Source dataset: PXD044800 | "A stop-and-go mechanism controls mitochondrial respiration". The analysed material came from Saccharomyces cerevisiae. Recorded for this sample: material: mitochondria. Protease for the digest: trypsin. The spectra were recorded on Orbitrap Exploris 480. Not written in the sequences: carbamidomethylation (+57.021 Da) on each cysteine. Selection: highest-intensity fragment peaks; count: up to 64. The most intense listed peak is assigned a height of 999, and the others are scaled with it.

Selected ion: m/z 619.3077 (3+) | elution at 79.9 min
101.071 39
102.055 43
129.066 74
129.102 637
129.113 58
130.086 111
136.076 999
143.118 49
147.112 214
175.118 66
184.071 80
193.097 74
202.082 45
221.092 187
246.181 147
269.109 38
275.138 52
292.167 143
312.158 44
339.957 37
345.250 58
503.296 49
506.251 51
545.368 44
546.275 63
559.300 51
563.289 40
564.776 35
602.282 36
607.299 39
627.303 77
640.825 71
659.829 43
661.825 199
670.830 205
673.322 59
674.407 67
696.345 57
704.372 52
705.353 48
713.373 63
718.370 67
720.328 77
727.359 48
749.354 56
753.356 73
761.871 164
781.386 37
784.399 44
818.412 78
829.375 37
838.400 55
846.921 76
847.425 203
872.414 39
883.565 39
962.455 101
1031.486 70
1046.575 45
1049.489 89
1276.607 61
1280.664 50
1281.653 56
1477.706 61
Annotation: 147.112 (y_1 +K), 246.181 (y_2 +V), 345.250 (y_3 +V), 545.368 (y_5 +SL), 674.407 (y_6 +E), 1046.575 (y_9 +DEK), 559.300 (y_10++ +A), 1280.664 (y_11 +M(+31.99)), 640.825 (y_11++), 761.871 (y_13++ +NQ), 818.412 (y_14++ +L), 846.921 (y_15++ +G), 221.092 (b_2 +YG), 129.102 (y_1-H2O), 130.086 (y_1-NH3), 696.345 (y_12-NH3++), 753.356 (y_13-NH3++), 838.400 (y_15-NH3++), 193.097 (a_2), 101.071 (imm Q), 102.055 (imm E), 136.076 (imm Y)
Match: YGLNQM(+31.99)ADEKESLVVK
Confidence: 0.90
Alternatives: none
Calculated mass: 1854.9033 Da; Mass error: -1.1 ppm; Taxon: Saccharomyces cerevisiae; Residues the ladder does not order: N4-Q5, D8-K10, S12-L13